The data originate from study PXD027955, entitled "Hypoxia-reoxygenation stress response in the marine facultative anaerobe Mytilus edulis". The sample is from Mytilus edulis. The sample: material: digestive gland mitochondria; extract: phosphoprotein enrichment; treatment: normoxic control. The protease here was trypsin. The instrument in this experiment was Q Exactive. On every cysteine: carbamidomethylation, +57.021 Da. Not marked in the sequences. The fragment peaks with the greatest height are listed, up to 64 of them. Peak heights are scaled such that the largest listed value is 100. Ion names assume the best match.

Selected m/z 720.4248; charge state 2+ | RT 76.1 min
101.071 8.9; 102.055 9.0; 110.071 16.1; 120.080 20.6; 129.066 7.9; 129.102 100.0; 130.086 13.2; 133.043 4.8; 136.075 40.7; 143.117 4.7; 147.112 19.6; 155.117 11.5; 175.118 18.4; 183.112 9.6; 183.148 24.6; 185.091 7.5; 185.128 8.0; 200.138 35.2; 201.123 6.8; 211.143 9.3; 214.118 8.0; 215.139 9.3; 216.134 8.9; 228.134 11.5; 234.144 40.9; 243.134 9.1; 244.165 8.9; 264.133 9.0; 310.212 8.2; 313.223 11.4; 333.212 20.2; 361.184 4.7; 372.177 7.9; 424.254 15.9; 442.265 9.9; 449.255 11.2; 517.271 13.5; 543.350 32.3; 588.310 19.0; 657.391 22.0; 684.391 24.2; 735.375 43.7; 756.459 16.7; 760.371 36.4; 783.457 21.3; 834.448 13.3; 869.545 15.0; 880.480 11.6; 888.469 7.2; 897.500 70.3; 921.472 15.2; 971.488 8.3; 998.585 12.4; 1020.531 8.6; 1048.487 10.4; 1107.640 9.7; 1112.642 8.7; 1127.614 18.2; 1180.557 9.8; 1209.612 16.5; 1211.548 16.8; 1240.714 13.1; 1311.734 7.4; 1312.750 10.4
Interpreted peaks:
102.055	imm(E)
129.102	y1-H2O
130.086	y1-NH3
147.112	y1
183.112	b2-NH3
183.148	int. PI-CO
185.128	int. AL
200.138	b2
211.143	int. PI
214.118	int. VN
215.139	int. LE-CO
216.134	y2-H2O
234.144	y2
243.134	int. LE
310.212	int. PIV
313.223	b3
333.212	y3
372.177	int. LEE
424.254	b4-H2O
442.265	b4
449.255	b8++
543.350	y5
657.391	y6
684.391	b6
756.459	y7
783.457	b7
869.545	y8
880.480	b8-NH3
897.500	b8
998.585	y9
1107.640	b10
1127.614	y10
1240.714	y11
1311.734	y12
Proposed sequence: KALEEIVNPIVSK - confident
Modifications: none; Theoretical neutral mass: 1438.8395 Da; Precursor error: -3.1 ppm; Species: Mytilus edulis